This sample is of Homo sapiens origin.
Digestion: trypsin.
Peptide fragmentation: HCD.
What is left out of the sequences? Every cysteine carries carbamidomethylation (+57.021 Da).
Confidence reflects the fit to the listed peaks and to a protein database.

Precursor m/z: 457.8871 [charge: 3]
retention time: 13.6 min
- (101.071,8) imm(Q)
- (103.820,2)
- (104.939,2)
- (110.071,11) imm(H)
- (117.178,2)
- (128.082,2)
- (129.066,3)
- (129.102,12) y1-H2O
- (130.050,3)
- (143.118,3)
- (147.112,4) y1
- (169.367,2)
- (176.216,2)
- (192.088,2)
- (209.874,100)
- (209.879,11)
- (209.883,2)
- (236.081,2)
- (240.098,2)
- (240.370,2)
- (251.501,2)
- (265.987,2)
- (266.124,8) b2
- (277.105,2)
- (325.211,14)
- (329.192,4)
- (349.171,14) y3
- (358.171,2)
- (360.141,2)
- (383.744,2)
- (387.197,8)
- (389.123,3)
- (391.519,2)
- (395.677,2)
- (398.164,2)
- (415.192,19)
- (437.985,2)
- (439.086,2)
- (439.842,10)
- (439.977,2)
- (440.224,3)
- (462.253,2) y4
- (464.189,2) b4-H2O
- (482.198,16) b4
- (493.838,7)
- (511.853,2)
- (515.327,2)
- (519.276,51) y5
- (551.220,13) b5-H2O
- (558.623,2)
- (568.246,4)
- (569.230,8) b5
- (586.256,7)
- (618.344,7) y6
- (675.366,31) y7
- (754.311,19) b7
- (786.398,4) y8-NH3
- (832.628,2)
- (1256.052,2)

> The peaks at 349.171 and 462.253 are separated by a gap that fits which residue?
A gap of 113.082 fits leucine or isoleucine (L/I), residue mass 113.084.

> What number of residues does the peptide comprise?
It contains 13 residues.

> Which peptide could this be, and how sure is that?
HQSESQGVGLSDK (very high)